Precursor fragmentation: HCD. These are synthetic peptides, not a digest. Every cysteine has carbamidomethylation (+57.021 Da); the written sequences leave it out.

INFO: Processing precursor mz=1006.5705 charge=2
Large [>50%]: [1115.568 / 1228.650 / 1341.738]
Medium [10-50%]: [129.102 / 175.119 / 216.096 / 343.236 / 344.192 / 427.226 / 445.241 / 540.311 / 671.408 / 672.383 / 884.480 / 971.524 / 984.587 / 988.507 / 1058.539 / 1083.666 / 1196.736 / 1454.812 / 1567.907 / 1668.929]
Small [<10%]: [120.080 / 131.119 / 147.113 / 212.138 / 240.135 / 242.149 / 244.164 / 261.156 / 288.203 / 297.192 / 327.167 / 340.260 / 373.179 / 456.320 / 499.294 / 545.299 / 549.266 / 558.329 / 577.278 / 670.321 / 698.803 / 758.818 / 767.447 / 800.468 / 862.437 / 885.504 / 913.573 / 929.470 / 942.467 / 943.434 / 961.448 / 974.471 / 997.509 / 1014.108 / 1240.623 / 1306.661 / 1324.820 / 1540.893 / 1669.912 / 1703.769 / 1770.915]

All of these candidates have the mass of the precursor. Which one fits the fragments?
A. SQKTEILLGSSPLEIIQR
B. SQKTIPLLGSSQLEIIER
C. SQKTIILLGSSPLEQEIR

Pick C, SQKTIILLGSSPLEQEIR. Count of matched b and y ions: 6 for A, 8 for B and 17 for C.

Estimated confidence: 99%
Assignments: y1 = 175.119, y2 = 288.203, y4 = 545.299, y7 = 884.480, y8 = 971.524, y9 = 1058.539, y10 = 1115.568, y11 = 1228.650, y12 = 1341.738, y13 = 1454.812, y14 = 1567.907, y15 = 1668.929, b2 = 216.096, b3 = 344.192, b4 = 445.241, b5 = 558.329, b6 = 671.408, b3-NH3 = 327.167, b4-H2O = 427.226, b5-H2O = 540.311, IIL internal = 340.260, KTI internal = 343.236, KTII internal = 456.320